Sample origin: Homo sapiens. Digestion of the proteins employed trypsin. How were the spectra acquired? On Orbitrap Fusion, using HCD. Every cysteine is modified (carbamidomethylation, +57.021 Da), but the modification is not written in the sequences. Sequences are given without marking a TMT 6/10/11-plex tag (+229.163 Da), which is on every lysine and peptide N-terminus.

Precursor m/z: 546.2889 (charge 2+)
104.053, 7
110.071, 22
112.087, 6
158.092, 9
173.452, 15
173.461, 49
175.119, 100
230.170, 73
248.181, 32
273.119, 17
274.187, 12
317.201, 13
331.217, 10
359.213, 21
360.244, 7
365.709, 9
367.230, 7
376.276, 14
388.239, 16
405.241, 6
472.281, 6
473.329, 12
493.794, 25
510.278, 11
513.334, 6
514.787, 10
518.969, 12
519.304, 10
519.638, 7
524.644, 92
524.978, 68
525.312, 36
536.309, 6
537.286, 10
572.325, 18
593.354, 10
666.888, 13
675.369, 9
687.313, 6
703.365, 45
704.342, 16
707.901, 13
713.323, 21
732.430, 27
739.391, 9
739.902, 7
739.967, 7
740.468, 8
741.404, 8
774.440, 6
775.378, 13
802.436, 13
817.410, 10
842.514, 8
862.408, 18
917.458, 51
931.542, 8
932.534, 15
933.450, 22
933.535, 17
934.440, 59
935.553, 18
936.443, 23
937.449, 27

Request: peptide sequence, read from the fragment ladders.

The precursor is at m/z 546.2889, its charge is 2+, and its neutral mass is 1090.563 Da.

y ladder as read from the C-terminus, with water plus a proton (19.018) as the base:
y1 175.119: +156.101 = R
y? 704.342: +529.223 = a gap that this step does not resolve
y? 775.378: +71.036 = A
From the final y ion to the whole peptide (MH+): 316.19 = S with the terminal +229.16

The b ladder begins at 1.007 (a proton) and is read from the N-terminus:
b1 317.201: +316.194 = S with the terminal +229.16
b2 388.239: +71.038 = A
b4 572.325: +184.086 = tentatively P + S, order unknown
b5 703.365: +131.040 = M
b6 802.436: +99.071 = V
b7 917.458: +115.022 = D
From the last b ion up to MH+ less water: 156.10 = R

From these steps alone: SA[184.086]MVDR.

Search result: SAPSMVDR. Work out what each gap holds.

184.086 = PS (calculated 184.085)
The peptide's calculated mass is 1090.564 Da.

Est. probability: 0.99
Labelled peaks:
175.12: y1
704.34: y6
775.38: y7
317.20: b1
388.24: b2
572.33: b4
703.37: b5
802.44: b6
917.46: b7
158.09: y1-17
273.12: y2-17
687.31: y6-17
360.24: a2
675.37: a5
774.44: a6
537.29: p-18^2
104.05: imm(M)
112.09: imm(R-17)
230.17: intact tag